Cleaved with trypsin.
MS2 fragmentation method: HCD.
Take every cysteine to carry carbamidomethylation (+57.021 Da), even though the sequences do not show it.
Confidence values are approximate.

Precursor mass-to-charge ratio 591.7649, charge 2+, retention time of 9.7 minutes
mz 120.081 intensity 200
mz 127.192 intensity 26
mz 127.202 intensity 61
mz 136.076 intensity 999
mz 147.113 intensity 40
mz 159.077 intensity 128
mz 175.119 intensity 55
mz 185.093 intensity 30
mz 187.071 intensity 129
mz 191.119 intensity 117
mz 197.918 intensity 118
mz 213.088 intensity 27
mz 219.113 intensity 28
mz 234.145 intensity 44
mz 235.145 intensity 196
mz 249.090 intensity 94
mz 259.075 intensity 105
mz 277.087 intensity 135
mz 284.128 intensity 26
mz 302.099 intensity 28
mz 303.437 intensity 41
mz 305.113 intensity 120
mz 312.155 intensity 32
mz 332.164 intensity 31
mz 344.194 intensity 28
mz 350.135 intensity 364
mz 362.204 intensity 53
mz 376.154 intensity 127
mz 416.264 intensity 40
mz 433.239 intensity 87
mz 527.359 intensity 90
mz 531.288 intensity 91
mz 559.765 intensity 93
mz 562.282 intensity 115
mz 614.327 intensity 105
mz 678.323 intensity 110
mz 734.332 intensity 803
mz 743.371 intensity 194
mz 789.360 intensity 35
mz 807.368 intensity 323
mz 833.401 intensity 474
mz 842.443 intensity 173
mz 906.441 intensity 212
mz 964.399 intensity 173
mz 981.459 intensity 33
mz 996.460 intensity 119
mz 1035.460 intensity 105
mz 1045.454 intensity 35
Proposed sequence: M[Oxidation]EVEM[Oxidation]DQIR (prob. 90%)
Mods: oxidation on M1 and oxidation on M5
Calculated monoisotopic mass: 1181.5057 Da
Mass error: +8.1 ppm
Intensity explained: 26%
Cleavages seen: 6 of 8
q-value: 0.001
Observed mass: 1181.515 Da
Order not shown by the fragments: M1-E2, Q7-I8
Peak annotations: 175.119 (y1), 213.088 (b2-CH4SO), 249.090 (a2), 259.075 (b2-H2O), 277.087 (b2), 312.155 (b3-CH4SO), 376.154 (b3), 416.264 (y3), 531.288 (y4), 559.765 (p-CH4SO^2+), 614.327 (y5-CH4SO), 678.323 (y5), 743.371 (y6-CH4SO), 789.360 (y6-H2O), 807.368 (y6), 906.441 (y7)